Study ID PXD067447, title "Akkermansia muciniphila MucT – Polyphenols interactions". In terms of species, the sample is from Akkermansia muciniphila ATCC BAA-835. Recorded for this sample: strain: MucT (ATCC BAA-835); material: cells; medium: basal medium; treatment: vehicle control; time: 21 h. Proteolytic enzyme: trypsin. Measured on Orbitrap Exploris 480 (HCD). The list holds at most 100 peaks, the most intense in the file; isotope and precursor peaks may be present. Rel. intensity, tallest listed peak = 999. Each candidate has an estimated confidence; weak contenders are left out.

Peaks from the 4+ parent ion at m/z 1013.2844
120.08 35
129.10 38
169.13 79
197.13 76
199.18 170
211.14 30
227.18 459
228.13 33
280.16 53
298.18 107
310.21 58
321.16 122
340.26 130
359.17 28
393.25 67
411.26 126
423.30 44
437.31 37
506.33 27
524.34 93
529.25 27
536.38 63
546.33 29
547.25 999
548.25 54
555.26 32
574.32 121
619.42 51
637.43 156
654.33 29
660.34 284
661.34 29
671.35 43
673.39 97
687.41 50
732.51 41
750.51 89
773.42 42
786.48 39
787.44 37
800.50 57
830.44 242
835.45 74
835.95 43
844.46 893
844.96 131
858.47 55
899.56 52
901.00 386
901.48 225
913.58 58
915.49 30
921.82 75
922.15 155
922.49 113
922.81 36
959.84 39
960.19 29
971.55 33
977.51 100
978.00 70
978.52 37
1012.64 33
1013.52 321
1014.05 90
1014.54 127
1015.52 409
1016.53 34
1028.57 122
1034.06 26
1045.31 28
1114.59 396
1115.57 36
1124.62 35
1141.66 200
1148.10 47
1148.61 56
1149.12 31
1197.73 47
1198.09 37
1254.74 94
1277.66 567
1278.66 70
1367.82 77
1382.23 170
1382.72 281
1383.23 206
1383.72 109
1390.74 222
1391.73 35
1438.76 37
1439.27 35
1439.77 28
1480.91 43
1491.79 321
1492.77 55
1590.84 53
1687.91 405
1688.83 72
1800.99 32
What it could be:
1) GGLMVNVGVEAFLPGSQVDIIPPRDLNEYVGKVYEFK (prob. 90%)
Monoisotopic mass: 4049.0972 Da; Precursor mass error: +2.8 ppm; Explained intensity: 18%; Backbone bonds with an ion: 9 of 36; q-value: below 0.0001
Fragment matches:
1114.59  y9-H2O
1382.72  y24^2 isotope
1383.23  y24^2 2nd isotope
1382.23  y24^2
922.15  y24^3 isotope
922.49  y24^3 2nd isotope
1383.72  y24^2 3rd isotope
977.51  y16^2
921.82  y24^3
1148.61  y19^2 isotope
1590.84  b30^2
1148.10  y19^2
671.35  b7
129.10  y1-H2O
1438.76  y25^2
1115.57  y9-NH3
1439.27  y25^2 isotope
120.08  F immonium
228.13  b3
555.26  b6-NH3
1149.12  y19^2 2nd isotope
654.33  b7-NH3
359.17  b4
1439.77  y25^2 2nd isotope
1034.06  y17^2